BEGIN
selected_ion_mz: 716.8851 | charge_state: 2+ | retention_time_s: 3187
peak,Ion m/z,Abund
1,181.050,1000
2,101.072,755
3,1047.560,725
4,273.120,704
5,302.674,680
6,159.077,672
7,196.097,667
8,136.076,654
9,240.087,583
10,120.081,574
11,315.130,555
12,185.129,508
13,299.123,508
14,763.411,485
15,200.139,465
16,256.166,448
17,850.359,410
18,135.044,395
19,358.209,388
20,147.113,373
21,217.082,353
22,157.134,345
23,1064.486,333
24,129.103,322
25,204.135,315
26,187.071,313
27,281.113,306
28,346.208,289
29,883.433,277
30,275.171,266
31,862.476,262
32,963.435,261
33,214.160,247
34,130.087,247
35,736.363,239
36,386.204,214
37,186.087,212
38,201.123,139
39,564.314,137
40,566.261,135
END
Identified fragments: y1 +K (147.113), y2 +G (204.135), y3 +A (275.171), y4 +A (346.208), y6 +FA (564.314), y8 +AQ (763.411), y9 +V (862.476), y11 +GQ (1047.560), b2 +AS (159.077), b3 +N (273.120), b4 +I (386.204), y1-18 (129.103), y1-17 (130.087), a4 (358.209), immonium Q (101.072), immonium F (120.081)
Likeliest peptide: ASNIGQVAQFAAAGK
Estimated probability: 99%
Modified residues: none
Formula: C62H101N19O20
Mass error: +6.0 ppm
Bond coverage: 10 of 14
Precursor neutral mass: 1431.756 Da
Stretches of unproven order: A1-S2, G5-Q6, A8-Q9, F10-A11

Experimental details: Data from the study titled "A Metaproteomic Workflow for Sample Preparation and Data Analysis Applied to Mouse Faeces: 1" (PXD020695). Methodological study of metaproteomics on mouse faeces, assessing sample preparation (with or without low speed centrifugation to remove debris) and data analysis strategies such as metagenome-derived versus single-organism databases and one- versus two-step searches. Metaproteome results are compared with metagenome taxonomy and function. Experimental condition: organism: mouse gut metagenome; material: faeces. Enzyme: trypsin. Run on Q Exactive HF, fragmented with HCD.